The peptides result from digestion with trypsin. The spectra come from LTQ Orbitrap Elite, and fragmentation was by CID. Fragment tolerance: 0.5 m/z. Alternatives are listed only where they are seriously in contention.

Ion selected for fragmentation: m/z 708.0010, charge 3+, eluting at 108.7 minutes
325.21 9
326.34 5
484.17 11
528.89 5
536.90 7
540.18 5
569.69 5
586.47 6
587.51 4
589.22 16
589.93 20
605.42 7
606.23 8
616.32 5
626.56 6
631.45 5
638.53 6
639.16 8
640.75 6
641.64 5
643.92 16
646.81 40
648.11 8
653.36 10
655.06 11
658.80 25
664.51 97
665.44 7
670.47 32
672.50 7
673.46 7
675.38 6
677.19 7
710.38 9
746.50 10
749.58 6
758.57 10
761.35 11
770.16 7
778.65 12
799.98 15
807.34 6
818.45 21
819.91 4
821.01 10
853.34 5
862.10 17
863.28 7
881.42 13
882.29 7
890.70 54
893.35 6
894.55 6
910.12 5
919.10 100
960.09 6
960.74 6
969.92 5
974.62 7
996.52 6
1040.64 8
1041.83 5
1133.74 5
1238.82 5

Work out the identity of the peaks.
919.10: y16++ | 890.70: y15++ | 646.81: y17+++ | 670.47: y18+++ | 818.45: y13++ | 862.10: y14++ | 589.22: y9++ | 881.42: y15-H2O++ | 778.65: y6 | 761.35: y12++ or y6-NH3 | 484.17: y4 | 746.50: b14++ | 325.21: b4-H2O | 1040.64: y8 | 639.16: y10++ | 974.62: b18++ | 1041.83: y8 isotope | 631.45: y5 | 819.91: b15++

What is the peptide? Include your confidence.
(ac)-AATGGSDDEVHFDFFPLVR - 99%

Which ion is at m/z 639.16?
The annotation at m/z 639.16 is y10++, which stands for the last 10 residues (VHFDFFPLVR), charge 2+.

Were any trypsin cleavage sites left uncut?
No.